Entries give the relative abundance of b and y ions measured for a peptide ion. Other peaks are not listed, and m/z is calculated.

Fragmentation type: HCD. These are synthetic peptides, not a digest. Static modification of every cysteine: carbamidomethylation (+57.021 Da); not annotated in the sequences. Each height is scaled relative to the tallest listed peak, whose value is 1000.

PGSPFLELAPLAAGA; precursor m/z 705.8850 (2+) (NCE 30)
(147.076, 420) "y2"
(155.081, 40) "b2"
(218.114, 230) "y3"
(242.114, 100) "b3"
(289.151, 130) "y4"
(402.235, 30) "y5"
(486.235, 120) "b5"
(499.287, 590) "y6"
(570.325, 240) "y7"
(599.319, 220) "b6"
(728.361, 290) "b7"
(841.445, 330) "b8"
(912.483, 1000) "b9"
(1009.535, 50) "b10"
(1122.619, 260) "b11"
(1193.656, 150) "b12"
(1264.694, 40) "b13"

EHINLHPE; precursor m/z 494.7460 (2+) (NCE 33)
(245.113, 1000) "y2"
(267.109, 400) "b2"
(380.193, 100) "b3"
(382.172, 80) "y3"
(430.225, 150) "y7^2"
(495.256, 120) "y4"
(607.320, 120) "b5"
(609.299, 140) "y5"
(722.383, 180) "y6"
(744.379, 90) "b6"

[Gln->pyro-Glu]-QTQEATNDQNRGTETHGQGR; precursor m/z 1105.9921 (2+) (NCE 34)
(175.119, 90) "y1"
(232.140, 50) "y2"
(341.146, 80) "b3"
(360.199, 30) "y3"
(417.220, 140) "y4"
(470.188, 120) "b4"
(541.225, 60) "b5"
(549.774, 40) "y10^2"
(554.279, 100) "y5"
(606.795, 40) "y11^2"
(642.273, 40) "b6"
(655.327, 180) "y6"
(670.824, 1000) "y12^2"
(728.338, 70) "y13^2"
(784.370, 30) "y7"
(785.359, 30) "y14^2"
(835.883, 20) "y15^2"
(871.402, 190) "y16^2"
(885.417, 20) "y8"
(897.885, 10) "b16^2"
(926.396, 30) "b17^2"
(935.923, 20) "y17^2"
(942.439, 160) "y9"
(990.426, 30) "b18^2"
(999.952, 20) "y18^2"
(1018.936, 20) "b19^2"
(1269.545, 40) "b11"
(1326.567, 10) "b12"
(1556.657, 60) "b14"
(1657.705, 20) "b15"
(1794.764, 20) "b16"

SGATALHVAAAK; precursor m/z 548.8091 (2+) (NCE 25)
(145.061, 230) "b2"
(147.113, 340) "y1"
(216.098, 410) "b3"
(218.150, 290) "y2"
(289.187, 220) "y3"
(298.679, 20) "y6^2"
(317.146, 330) "b4"
(355.221, 50) "y7^2"
(360.224, 300) "y4"
(388.183, 320) "b5"
(390.740, 130) "y8^2"
(404.719, 10) "b9^2"
(440.238, 40) "b10^2"
(441.264, 1000) "y9^2"
(459.293, 250) "y5"
(475.756, 20) "b11^2"
(476.782, 670) "y10^2"
(501.267, 170) "b6"
(505.293, 340) "y11^2"
(596.352, 760) "y6"
(638.326, 130) "b7"
(709.436, 520) "y7"
(737.394, 120) "b8"
(780.473, 440) "y8"
(808.431, 100) "b9"
(879.468, 150) "b10"
(881.520, 240) "y9"
(950.505, 210) "b11"
(952.557, 40) "y10"

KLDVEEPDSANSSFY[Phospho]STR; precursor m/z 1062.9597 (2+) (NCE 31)
(175.119, 80) "y1"
(242.186, 30) "b2"
(357.213, 210) "b3"
(363.199, 40) "y3"
(456.282, 90) "b4"
(585.324, 130) "b5"
(606.228, 30) "y4"
(706.280, 40) "y12^2"
(714.367, 430) "b6"
(753.297, 40) "y5"
(840.329, 90) "y6"
(926.447, 150) "b8"
(927.361, 110) "y7"
(1041.404, 160) "y8"
(1112.441, 80) "y9"
(1199.473, 450) "y10"
(1411.553, 1000) "y12"
(1540.595, 80) "y13"
(1669.638, 40) "y14"

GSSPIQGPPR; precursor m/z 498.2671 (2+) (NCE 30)
(145.061, 30) "b2"
(175.119, 50) "y1"
(272.172, 30) "y2"
(277.656, 20) "y5^2"
(329.146, 30) "b4"
(334.198, 30) "y6^2"
(369.224, 190) "y3"
(382.724, 820) "y7^2"
(426.246, 1000) "y4"
(442.230, 40) "b5"
(554.305, 920) "y5"
(667.389, 200) "y6"
(764.441, 520) "y7"
(851.473, 80) "y8"

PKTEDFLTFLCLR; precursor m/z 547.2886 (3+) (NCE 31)
(175.119, 60) "y1"
(224.620, 20) "y3^2"
(226.155, 100) "b2"
(281.163, 60) "y4^2"
(286.140, 20) "b5^2"
(288.203, 80) "y2"
(327.203, 20) "b3"
(354.697, 110) "y5^2"
(359.674, 90) "b6^2"
(405.221, 50) "y6^2"
(416.216, 50) "b7^2"
(448.234, 610) "y3"
(456.245, 30) "b4"
(466.740, 80) "b8^2"
(540.274, 10) "b9^2"
(561.318, 910) "y4"
(571.272, 110) "b5"
(708.386, 890) "y5"
(718.341, 370) "b6"
(771.903, 20) "y12^2"
(809.434, 1000) "y6"
(831.425, 240) "b7"
(922.518, 70) "y7"
(932.472, 160) "b8"
(1079.541, 80) "b9"

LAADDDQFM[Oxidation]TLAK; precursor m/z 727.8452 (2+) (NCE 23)
(147.113, 220) "y1"
(185.128, 1000) "b2"
(218.150, 360) "y2"
(256.166, 310) "b3"
(331.234, 110) "y3"
(371.193, 220) "b4"
(432.282, 230) "y4"
(485.239, 10) "y8^2"
(486.219, 120) "b5"
(542.753, 40) "y9^2"
(579.317, 180) "y5"
(600.266, 60) "y10^2"
(601.246, 70) "b6"
(635.785, 600) "y11^2"
(671.303, 260) "y12^2"
(726.385, 260) "y6"
(729.305, 40) "b7"
(854.444, 110) "y7"
(876.373, 20) "b8"
(969.471, 140) "y8"
(1023.409, 20) "b9"
(1084.498, 160) "y9"
(1124.456, 30) "b10"
(1199.525, 240) "y10"
(1237.541, 20) "b11"
(1270.562, 320) "y11"
(1308.578, 20) "b12"
(1341.599, 60) "y12"

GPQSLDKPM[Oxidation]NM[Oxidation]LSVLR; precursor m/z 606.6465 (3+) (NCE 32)
(155.081, 480) "b2"
(175.119, 160) "y1"
(283.140, 160) "b3"
(288.203, 60) "y2"
(370.172, 80) "b4"
(387.271, 60) "y3"
(474.303, 240) "y4"
(483.256, 20) "b5"
(498.254, 10) "y8^2"
(546.781, 470) "y9^2"
(587.388, 190) "y5"
(598.283, 30) "b6"
(610.828, 260) "y10^2"
(668.342, 430) "y11^2"
(724.884, 330) "y12^2"
(734.423, 50) "y6"
(768.400, 1000) "y13^2"
(823.431, 120) "b8"
(832.429, 220) "y14^2"
(848.466, 60) "y7"
(995.501, 30) "y8"
(1092.554, 380) "y9"
(1220.649, 10) "y10"
(1335.676, 10) "y11"

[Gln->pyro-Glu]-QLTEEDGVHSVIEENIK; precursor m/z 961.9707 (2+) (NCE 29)
(147.113, 1000) "y1"
(260.197, 620) "y2"
(326.171, 550) "b3"
(374.240, 370) "y3"
(503.282, 410) "y4"
(534.788, 370) "y9^2"
(612.833, 700) "y11^2"
(632.325, 760) "y5"
(734.868, 390) "y13^2"
(745.409, 880) "y6"
(756.305, 470) "b7"
(844.477, 520) "y7"
(931.509, 720) "y8"
(992.432, 880) "b9"
(1068.568, 980) "y9"
(1079.464, 520) "b10"
(1178.532, 580) "b11"
(1291.616, 770) "b12"
(1420.659, 510) "b13"
(1549.702, 690) "b14"
(1663.745, 660) "b15"